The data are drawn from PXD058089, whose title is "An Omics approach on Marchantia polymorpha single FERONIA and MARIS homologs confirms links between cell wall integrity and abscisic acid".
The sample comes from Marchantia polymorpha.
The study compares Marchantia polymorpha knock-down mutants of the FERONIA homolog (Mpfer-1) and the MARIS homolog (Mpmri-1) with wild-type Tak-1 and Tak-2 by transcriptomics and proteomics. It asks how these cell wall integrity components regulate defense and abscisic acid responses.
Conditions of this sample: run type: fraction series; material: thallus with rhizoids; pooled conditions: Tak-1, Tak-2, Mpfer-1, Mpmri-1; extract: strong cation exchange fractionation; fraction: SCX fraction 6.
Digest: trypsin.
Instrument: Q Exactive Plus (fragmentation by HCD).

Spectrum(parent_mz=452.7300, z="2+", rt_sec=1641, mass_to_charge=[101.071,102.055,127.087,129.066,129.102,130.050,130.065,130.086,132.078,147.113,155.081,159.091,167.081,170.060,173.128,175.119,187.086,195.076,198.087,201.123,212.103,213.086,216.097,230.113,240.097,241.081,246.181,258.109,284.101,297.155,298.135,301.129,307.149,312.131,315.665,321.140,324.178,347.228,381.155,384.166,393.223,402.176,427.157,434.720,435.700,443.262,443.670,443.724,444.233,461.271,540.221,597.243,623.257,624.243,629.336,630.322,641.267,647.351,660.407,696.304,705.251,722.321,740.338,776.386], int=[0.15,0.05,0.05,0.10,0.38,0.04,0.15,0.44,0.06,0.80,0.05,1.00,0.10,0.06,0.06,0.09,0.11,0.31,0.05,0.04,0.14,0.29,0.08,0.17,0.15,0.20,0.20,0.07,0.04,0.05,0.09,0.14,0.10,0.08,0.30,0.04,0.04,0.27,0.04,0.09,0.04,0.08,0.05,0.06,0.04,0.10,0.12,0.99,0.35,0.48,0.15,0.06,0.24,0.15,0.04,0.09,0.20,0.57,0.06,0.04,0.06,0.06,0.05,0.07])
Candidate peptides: {"QEWNTVK": 0.99}
PTMs: none
Order not fixed by the main ion series: none
Peak identities:
a1	101.071
Imm-E	102.055
y1-H2O	129.102
y1-NH3	130.086
y1	147.113
Imm-W	159.091
internal TV-CO	173.128
internal NT-H2O	198.087
internal TV	201.123
internal NT	216.097
a2	230.113
b2-H2O	240.097
b2-NH3	241.081
y2	246.181
b2	258.109
internal WN	301.129
y5-NH3 2+	315.665
y5 2+	324.178
y3	347.228
internal WNT-H2O	384.166
internal WNT	402.176
b3-NH3	427.157
y4-H2O	443.262
prec-H2O 2+	443.724
y4	461.271
b4-H2O	540.221
y5-H2O	629.336
y5-NH3	630.322
b5-H2O	641.267
y5	647.351
b6-H2O	740.338
y6	776.386